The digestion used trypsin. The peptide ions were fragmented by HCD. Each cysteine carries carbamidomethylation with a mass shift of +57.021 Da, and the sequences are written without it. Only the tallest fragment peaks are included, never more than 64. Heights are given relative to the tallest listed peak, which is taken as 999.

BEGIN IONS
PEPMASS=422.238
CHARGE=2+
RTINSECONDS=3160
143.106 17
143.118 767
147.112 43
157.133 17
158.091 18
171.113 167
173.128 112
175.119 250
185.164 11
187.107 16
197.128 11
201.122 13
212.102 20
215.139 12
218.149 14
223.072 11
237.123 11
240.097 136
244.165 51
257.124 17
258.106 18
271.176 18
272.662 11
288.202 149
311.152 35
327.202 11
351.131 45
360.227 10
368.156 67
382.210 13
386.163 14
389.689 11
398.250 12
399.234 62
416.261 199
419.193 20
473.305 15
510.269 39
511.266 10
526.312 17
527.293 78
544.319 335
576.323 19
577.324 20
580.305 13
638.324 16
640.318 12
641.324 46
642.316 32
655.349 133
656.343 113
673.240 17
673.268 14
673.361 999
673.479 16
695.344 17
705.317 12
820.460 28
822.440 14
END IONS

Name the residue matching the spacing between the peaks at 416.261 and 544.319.
For a gap of 128.058, the match is glutamine (Q), with residue mass 128.059.

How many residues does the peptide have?
Length: 7 residues.

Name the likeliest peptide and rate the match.
GIEQQLR
Probability correct: 99%
Alternative assignments: n/a

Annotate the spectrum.
143.12 a2 | 158.09 y1-NH3 | 171.11 b2 | 175.12 y1 | 240.10 EQ-H2O internal | 257.12 QQ internal | 258.11 EQ internal | 271.18 y2-NH3 | 272.66 y4(2+) | 288.20 y2 | 368.16 EQQ-H2O internal | 386.16 EQQ internal | 398.25 y3-H2O | 399.23 y3-NH3 | 416.26 y3 | 526.31 y4-H2O | 527.29 y4-NH3 | 544.32 y4 | 655.35 y5-H2O | 673.36 y5